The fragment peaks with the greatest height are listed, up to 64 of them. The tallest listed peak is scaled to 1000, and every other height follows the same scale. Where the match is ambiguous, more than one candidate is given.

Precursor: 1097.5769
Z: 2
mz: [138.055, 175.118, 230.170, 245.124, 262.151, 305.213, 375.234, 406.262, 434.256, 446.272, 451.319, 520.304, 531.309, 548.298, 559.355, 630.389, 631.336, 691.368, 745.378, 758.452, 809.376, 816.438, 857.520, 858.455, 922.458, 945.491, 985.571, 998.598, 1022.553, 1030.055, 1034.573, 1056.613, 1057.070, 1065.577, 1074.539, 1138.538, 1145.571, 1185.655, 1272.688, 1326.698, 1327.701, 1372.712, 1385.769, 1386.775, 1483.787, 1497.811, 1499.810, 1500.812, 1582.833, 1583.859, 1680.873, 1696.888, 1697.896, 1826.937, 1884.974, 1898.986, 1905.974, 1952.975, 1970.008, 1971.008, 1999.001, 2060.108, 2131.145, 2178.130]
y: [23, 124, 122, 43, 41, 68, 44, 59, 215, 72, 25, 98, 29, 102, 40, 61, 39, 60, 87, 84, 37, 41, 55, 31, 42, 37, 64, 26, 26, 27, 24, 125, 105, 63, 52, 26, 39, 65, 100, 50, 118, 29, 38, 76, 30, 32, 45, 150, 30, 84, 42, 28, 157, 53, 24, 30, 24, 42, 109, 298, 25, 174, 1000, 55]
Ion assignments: 175.118 y1, 245.124 y2-NH3, 262.151 y2, 305.213 tag ion, 375.234 y3, 406.262 a1, 434.256 b1, 446.272 y4, 520.304 a2, 548.298 b2, 559.355 y5, 630.389 y6, 631.336 b3-CH4SO, 745.378 b4-CH4SO, 758.452 y7, 809.376 b4, 857.520 y8, 922.458 b5, 945.491 b6-CH4SO, 985.571 y9, 1056.613 y10, 1065.577 parent-CH4SO++, 1074.539 b7-CH4SO, 1138.538 b7, 1145.571 b8-CH4SO, 1185.655 y11, 1272.688 y12, 1385.769 y13, 1499.810 y14, 1696.888 y16-CH4SO
Matches:
* [+304.2071]-ENM[+15.9949]NLSEAQVQALALSR 99%
Modifications: a TMTpro tag on the N-terminus and oxidation on M3 | Elemental formula: C85[13C]7H157N25[15N]2O32S | Explained intensity: 39% | Backbone bonds with an ion: 16 of 16 | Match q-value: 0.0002 | Protein: Transcriptional regulator ATRX (Atrx, Q61687) | Position in protein: 2343-2359 | Species: Mus musculus | Measured neutral mass: 2193.139 Da

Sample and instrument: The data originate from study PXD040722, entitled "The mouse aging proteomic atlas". Sample organism: Mus musculus. Experimental condition: strain: C57BL/6J; genotype: wild type; mixed in run: ages 6, 15, 24 and 30 months. The digestion used trypsin. Run on Orbitrap Fusion Lumos.